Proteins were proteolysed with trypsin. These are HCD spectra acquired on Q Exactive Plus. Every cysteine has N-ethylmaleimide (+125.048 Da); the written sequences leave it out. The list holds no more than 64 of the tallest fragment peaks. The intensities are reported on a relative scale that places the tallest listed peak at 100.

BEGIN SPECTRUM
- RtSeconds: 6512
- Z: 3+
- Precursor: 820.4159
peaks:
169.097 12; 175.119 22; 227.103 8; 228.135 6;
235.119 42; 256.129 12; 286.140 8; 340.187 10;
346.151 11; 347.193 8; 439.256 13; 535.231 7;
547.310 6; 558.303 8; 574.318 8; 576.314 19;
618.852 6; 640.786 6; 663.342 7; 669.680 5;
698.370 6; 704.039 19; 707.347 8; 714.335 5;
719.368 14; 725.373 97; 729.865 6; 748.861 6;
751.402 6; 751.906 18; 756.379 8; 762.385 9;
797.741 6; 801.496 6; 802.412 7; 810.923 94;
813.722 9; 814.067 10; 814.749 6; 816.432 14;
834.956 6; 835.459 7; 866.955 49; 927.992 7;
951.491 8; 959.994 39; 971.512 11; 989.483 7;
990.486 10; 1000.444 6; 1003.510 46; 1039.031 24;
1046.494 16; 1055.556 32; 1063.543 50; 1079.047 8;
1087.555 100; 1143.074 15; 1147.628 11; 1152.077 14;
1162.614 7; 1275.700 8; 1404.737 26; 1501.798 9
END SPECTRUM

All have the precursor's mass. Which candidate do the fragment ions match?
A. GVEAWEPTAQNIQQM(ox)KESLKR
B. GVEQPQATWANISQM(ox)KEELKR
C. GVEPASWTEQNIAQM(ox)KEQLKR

GVEPASWTEQNIAQM(ox)KEQLKR, option C. Match counts for b and y ions: 5 for A, 5 for B and 14 for C.

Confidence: almost certain
Interpreted peaks: 175.119 y1 | 256.129 internal PAS | 286.140 b3 | 574.318 y9++ | 725.373 y18+++ | 751.906 y12++ | 801.496 y6 | 814.749 precursor-NH3+++ | 816.432 y13++ | 834.956 y14-CH4SO++ | 835.459 y14-CH4SO++ isotope | 866.955 y14++ | 927.992 y15-CH4SO++ | 959.994 y15++ | 971.512 y16-CH4SO++ | 1003.510 y16++ | 1039.031 y17++ | 1055.556 y18-CH4SO++ | 1079.047 y18-NH3++ | 1087.555 y18++ | 1143.074 b20++ | 1147.628 y9 | 1152.077 y19++